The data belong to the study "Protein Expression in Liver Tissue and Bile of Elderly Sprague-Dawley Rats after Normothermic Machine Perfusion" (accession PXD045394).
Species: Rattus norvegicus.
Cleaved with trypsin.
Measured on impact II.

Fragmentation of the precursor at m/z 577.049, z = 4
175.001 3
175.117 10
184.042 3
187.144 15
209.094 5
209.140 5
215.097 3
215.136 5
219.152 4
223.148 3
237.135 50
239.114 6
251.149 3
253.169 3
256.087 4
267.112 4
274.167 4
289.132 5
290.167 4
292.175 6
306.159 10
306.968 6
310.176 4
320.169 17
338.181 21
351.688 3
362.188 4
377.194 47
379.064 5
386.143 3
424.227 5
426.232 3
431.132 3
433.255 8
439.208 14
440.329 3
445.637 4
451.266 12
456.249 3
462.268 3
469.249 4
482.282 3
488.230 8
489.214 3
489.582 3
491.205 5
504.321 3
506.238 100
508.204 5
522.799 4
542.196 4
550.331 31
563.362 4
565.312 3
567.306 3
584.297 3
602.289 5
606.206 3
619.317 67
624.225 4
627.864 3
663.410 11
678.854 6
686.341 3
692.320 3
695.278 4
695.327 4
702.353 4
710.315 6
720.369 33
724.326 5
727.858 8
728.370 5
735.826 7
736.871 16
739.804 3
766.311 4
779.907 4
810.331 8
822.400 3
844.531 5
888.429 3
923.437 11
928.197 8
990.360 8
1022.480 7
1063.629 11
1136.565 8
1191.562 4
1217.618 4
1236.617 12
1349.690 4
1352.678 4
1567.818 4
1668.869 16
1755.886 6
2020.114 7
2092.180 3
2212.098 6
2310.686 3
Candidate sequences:
1. VHTIVISVQHNEDITLEAMR - confident
Mods: none
Monoisotopic mass: 2304.1896 Da
Explained intensity: 61%
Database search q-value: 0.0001
From protein: S-adenosylmethionine synthase isoform type-1 (Mat1a, P13444)
Measured neutral mass: 2304.167 Da
Stretches of unproven order: V1-H2, S7-H10, N11-D13
Annotation: 175.117 -> y1, 306.159 -> y2, 377.194 -> y3, 506.238 -> y4, 619.317 -> y5, 720.369 -> y6, 1191.562 -> y10, 1755.886 -> y15, 237.135 -> b2, 338.181 -> b3, 451.266 -> b4, 550.331 -> b5, 663.410 -> b6, 736.871 -> b13++, 289.132 -> y2-NH3, 488.230 -> y4-H2O, 489.214 -> y4-NH3, 602.289 -> y5-NH3, 702.353 -> y6-H2O, 351.688 -> y6-H2O++, 320.169 -> b3-H2O, 433.255 -> b4-H2O, 728.370 -> b13-NH3++, 1567.818 -> b14-H2O, 1668.869 -> b15-H2O, 209.140 -> a2, 187.144 -> internal TI-CO, 215.136 -> internal TI, 239.114 -> internal HT